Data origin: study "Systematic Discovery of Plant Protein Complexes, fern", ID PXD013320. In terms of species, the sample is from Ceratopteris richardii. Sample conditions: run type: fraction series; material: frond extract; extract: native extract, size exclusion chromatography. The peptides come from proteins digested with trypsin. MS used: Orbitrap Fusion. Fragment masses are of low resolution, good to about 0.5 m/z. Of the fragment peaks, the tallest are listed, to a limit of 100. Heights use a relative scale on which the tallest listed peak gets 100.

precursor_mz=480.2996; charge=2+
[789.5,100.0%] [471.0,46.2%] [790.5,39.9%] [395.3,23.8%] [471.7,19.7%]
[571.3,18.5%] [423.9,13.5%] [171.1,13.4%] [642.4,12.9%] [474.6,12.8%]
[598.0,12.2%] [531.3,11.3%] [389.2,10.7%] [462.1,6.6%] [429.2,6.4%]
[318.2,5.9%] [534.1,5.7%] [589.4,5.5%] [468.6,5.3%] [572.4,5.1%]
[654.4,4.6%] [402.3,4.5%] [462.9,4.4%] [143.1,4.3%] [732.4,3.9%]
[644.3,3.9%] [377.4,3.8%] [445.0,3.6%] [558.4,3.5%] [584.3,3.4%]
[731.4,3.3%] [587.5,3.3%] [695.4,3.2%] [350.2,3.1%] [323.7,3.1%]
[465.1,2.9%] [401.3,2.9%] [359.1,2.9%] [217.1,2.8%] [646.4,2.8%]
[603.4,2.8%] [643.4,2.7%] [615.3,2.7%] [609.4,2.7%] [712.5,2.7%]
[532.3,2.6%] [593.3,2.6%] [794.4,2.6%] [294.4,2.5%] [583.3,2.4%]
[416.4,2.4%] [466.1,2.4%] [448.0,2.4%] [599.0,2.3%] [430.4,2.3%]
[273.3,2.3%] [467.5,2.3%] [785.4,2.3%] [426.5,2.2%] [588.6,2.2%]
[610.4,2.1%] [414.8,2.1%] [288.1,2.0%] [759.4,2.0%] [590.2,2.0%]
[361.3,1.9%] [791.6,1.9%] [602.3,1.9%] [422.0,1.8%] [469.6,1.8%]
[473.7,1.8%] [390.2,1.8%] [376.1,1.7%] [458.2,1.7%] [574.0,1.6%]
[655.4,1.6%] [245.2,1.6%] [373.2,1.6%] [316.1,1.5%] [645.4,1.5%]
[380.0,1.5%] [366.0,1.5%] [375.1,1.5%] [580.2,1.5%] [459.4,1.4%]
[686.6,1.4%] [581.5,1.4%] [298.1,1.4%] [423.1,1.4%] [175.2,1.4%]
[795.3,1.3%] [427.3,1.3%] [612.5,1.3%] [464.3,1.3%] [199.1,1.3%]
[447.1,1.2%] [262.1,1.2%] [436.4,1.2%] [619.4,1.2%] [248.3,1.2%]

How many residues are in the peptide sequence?
9 amino acid residues.

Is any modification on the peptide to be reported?
No reportable modification.

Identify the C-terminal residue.
Lysine, i.e. K.

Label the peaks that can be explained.
y7: 789.5
precursor-18^2: 471.0
y7 13C: 790.5
y7^2: 395.3
y5: 571.3
b2: 171.1
y6: 642.4
b4: 389.2
b3: 318.2
y5 13C: 572.4
a2: 143.1
y6 13C: 643.4
b7: 712.5
b4 13C: 390.2

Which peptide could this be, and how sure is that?
AVFAPLITK - high